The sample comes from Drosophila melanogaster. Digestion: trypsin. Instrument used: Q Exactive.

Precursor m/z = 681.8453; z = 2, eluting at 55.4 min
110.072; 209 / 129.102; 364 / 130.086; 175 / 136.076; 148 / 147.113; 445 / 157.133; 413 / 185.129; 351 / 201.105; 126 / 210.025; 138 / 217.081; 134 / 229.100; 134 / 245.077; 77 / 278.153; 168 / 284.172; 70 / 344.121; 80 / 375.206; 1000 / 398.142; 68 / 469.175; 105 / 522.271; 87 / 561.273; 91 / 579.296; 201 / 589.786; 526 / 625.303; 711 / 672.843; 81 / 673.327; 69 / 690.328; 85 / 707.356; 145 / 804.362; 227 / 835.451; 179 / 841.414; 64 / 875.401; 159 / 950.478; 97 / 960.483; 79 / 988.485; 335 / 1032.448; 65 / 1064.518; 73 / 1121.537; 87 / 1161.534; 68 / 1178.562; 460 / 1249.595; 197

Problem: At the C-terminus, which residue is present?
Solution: The residue is lysine (K).

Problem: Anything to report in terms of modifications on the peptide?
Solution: No, none to report.

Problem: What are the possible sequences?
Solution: IAGGNDKQGFPMK
Confidence: confident

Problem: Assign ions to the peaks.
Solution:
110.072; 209 ? / 129.102; 364 y1-H2O / 130.086; 175 y1-NH3 / 136.076; 148 ? / 147.113; 445 y1 / 157.133; 413 a2 / 185.129; 351 b2 / 201.105; 126 internal PM-CO / 210.025; 138 ? / 217.081; 134 ? / 229.100; 134 internal PM / 245.077; 77 ? / 278.153; 168 y2 / 284.172; 70 ? / 344.121; 80 internal GGND / 375.206; 1000 y3 / 398.142; 68 ? / 469.175; 105 ? / 522.271; 87 y4 / 561.273; 91 y10 2+ / 579.296; 201 y5 / 589.786; 526 y11 2+ / 625.303; 711 y12 2+ / 672.843; 81 precursor-H2O 2+ / 673.327; 69 precursor-NH3 2+ / 690.328; 85 y6-NH3 / 707.356; 145 y6 / 804.362; 227 ? / 835.451; 179 y7 / 841.414; 64 b9 / 875.401; 159 ? / 950.478; 97 y8 / 960.483; 79 a10 / 988.485; 335 b10 / 1032.448; 65 ? / 1064.518; 73 y9 / 1121.537; 87 y10 / 1161.534; 68 y11-NH3 / 1178.562; 460 y11 / 1249.595; 197 y12

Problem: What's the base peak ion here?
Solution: m/z 375.206 represents y3, namely the last 3 residues (PMK), charge 1+.

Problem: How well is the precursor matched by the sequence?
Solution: The computed m/z is 681.8454; the error is therefore -0.1 ppm.